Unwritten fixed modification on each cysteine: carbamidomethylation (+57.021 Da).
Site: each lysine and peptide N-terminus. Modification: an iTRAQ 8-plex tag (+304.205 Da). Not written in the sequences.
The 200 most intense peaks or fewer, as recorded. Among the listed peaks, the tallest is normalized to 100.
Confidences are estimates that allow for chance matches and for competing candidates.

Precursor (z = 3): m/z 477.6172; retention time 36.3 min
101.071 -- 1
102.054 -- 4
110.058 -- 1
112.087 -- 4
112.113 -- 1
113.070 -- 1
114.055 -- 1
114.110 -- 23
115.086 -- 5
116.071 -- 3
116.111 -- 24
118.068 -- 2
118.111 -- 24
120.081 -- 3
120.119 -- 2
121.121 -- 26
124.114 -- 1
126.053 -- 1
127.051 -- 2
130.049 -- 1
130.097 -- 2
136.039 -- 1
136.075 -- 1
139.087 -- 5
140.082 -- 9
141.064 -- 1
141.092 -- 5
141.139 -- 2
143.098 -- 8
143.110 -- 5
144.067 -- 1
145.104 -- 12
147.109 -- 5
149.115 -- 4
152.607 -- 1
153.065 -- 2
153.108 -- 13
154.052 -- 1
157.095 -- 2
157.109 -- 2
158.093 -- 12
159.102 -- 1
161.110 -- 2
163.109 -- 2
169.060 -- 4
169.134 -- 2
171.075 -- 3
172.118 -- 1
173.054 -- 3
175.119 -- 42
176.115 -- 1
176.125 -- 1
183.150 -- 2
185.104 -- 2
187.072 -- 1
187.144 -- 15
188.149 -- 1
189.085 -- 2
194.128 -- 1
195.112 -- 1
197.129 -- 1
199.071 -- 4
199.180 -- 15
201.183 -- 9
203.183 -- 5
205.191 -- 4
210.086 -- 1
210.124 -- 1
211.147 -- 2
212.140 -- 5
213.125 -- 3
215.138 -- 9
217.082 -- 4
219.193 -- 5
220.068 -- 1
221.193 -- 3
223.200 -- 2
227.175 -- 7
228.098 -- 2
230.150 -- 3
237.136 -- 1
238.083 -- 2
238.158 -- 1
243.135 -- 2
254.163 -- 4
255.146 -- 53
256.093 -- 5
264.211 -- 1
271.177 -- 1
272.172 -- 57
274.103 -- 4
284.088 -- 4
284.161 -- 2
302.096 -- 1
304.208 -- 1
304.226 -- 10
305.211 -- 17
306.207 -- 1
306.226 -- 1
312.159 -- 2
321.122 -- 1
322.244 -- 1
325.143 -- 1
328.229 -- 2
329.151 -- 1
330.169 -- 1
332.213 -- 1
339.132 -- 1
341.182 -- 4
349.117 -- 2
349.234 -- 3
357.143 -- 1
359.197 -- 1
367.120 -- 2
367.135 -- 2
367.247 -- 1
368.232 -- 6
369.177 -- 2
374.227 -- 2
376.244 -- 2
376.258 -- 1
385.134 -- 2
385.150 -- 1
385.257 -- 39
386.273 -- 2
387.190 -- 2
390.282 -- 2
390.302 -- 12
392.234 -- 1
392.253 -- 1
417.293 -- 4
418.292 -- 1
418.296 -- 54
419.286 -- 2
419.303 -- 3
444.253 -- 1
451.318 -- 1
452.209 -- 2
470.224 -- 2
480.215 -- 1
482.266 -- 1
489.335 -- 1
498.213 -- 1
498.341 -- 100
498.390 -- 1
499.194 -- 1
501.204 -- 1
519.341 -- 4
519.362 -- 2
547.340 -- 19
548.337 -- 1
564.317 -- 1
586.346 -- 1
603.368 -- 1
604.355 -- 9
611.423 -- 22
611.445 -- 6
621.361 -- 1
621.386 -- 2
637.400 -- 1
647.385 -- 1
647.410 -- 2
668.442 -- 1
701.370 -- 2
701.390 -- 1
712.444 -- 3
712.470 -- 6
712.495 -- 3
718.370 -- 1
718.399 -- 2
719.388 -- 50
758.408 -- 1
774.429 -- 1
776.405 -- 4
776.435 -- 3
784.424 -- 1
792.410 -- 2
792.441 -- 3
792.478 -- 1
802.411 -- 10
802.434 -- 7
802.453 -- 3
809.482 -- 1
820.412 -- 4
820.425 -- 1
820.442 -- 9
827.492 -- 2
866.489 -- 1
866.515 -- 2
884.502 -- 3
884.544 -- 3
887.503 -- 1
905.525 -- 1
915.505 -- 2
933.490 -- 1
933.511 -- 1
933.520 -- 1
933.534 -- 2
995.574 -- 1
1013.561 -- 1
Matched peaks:
* 175.119 = y1 +R
* 272.172 = y2 +P
* 385.257 = y3 +I
* 498.341 = y4 +I
* 611.423 = y5 +L
* 712.470 = y6 +T
* 827.492 = y7 +D
* 1013.561 = y9 +EG
* 418.296 = b1 +L
* 547.340 = b2 +E
* 604.355 = b3 +G
* 719.388 = b4 +D
* 820.442 = b5 +T
* 933.520 = b6 +L
* 157.109 = y1-18
* 158.093 = y1-17
* 254.163 = y2-18
* 255.146 = y2-17
* 367.247 = y3-18
* 368.232 = y3-17
* 809.482 = y7-18
* 866.515 = y8-18
* 586.346 = b3-18
* 701.370 = b4-18
* 802.434 = b5-18
* 915.505 = b6-18
* 390.302 = a1
* 519.341 = a2
* 792.441 = a5
* 905.525 = a6
* 169.060 = EG-18 internal
* 173.054 = GD internal
* 187.072 = EG internal
* 187.144 = TL-28 internal
* 189.085 = DT-28 internal
* 197.129 = TL-18 internal
* 199.071 = DT-18 internal
* 199.180 = LI-28 internal
* 215.138 = TL internal
* 217.082 = DT internal
* 227.175 = LI internal
* 256.093 = GDT-18 internal
* 274.103 = GDT internal
* 284.088 = EGD-18 internal
* 302.096 = EGD internal
* 330.169 = DTL internal
* 387.190 = GDTL internal
* 102.054 = immonium E
* 112.087 = immonium R-17
* 305.211 = intact tag
* 114.110 = reporter ion
* 116.111 = reporter ion
* 118.111 = reporter ion
* 120.119 = reporter ion
* 121.121 = reporter ion
* 188.149 = TL-28 internal 13C
* 419.303 = b1 13C
Call: LEGDTLIIPR (almost certain)
Modified residues: only the fixed ones
Elemental formula: C57[13C]7H111N16[15N]O19
Calculated mass: 1429.8447 Da
Precursor mass error: -10.4 ppm
Intensity explained: 70%
From protein: Heparan sulfate proteoglycan 2 (HSPG2, A0ABI8AJX6)
Species: Felis catus

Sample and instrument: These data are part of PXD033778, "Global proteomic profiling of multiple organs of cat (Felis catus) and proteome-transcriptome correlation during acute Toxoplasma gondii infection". Species of origin: Felis catus. Tissue lysed in urea/thiourea, trypsin digestion, 8-plex iTRAQ labelling, SCX into 20 fractions, nanoLC on C18, TripleTOF 5600 data-dependent acquisition. Sample details: time: 7 days post-infection. For digestion, trypsin was used. Which instrument? TripleTOF 5600.